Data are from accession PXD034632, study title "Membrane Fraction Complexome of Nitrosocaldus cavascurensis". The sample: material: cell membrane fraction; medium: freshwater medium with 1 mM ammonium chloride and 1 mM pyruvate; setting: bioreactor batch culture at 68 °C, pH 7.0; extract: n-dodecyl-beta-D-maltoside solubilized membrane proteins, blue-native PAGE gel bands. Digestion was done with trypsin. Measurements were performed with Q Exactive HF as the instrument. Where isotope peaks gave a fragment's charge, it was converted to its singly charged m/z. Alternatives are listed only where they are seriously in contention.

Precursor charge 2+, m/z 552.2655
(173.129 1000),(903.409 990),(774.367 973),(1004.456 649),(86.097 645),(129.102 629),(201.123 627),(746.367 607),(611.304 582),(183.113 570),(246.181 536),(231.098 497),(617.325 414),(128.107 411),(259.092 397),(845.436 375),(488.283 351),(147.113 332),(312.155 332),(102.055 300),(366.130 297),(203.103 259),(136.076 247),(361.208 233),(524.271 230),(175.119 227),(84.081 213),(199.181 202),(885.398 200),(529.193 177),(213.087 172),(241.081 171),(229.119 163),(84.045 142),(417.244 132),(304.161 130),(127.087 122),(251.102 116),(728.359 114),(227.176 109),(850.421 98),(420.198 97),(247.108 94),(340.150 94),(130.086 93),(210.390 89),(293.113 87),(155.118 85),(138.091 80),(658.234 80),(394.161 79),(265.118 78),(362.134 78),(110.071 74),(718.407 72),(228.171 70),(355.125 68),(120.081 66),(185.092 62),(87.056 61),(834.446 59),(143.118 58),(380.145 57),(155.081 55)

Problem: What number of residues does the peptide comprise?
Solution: 9 residues.

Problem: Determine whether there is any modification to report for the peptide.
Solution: No, nothing to report.

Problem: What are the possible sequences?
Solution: {"VTEYSYDVK": "99%"}

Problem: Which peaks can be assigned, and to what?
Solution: immonium E-H2O = 84.045; immonium K-NH3 = 84.081; immonium E = 102.055; y1-H2O = 129.102; y1-NH3 = 130.086; immonium Y = 136.076; y1 = 147.113; a2 = 173.129; b2-H2O = 183.113; b2 = 201.123; internal TE-CO = 203.103; internal TE-H2O = 213.087; y2-H2O = 228.171; internal TE = 231.098; y2 = 246.181; internal YS = 251.102; internal EY-CO = 265.118; internal EY = 293.113; b3-H2O = 312.155; y3 = 361.208; internal EYS-H2O = 362.134; internal SYD = 366.130; internal EYS = 380.145; internal TEY = 394.161; y4 = 524.271; internal YSYD = 529.193; y5 = 611.304; y6 = 774.367; y7-H2O = 885.398; y7 = 903.409; y8 = 1004.456

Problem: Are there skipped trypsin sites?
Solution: No missed sites.